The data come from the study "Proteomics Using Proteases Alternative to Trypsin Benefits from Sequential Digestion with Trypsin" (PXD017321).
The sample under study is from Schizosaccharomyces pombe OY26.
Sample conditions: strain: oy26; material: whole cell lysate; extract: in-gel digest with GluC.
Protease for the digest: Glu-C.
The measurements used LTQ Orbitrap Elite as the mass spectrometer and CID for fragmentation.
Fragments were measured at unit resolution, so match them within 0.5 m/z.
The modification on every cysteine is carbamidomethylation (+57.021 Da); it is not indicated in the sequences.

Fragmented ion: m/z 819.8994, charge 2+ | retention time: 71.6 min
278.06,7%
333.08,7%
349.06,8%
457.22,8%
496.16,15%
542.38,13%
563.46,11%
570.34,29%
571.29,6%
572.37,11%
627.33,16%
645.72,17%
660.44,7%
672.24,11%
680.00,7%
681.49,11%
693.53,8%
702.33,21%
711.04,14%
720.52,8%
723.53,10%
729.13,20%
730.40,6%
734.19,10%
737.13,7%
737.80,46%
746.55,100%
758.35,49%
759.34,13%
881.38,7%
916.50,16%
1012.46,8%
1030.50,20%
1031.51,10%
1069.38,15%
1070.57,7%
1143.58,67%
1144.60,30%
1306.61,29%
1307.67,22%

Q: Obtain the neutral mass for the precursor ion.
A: M = (m/z − 1.00728) × 2 = 1637.784 Da.

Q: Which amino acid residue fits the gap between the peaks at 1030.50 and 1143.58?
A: Taking the difference yields 113.08, in agreement with leucine or isoleucine (L/I), residue mass 113.08.

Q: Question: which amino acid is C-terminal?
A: Glutamate, written E.

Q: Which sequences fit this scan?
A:
1. TARQLGMGTNIYNAE - 99%

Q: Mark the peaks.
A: b14^2 at 746.55, b11 at 1143.58, b7 at 758.35, b11 13C at 1144.60, b12 at 1306.61, b5 at 570.34, b12 13C at 1307.67, b10 at 1030.50, b9 at 916.50, b6 at 627.33, y10 at 1069.38, y4 at 496.16, b13^2 at 711.04, b7 13C at 759.34, a5 at 542.38, b11^2 at 572.37, b10 13C at 1031.51, b4 at 457.22, y8 at 881.38, y10 13C at 1070.57, y3 at 333.08, a7 at 730.40, b5 13C at 571.29

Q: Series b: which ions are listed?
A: b4, b5, b6, b7, b9, b10, b11, b12, b13 and b14.

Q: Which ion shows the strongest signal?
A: m/z 746.55 is assigned as b14^2, that is, the first 14 residues (TARQLGMGTNIYNA), charge 2+.

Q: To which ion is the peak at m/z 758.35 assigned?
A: m/z 758.35 corresponds to b7, i.e. the first 7 residues (TARQLGM), charge 1+.

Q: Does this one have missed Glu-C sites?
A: The peptide contains none.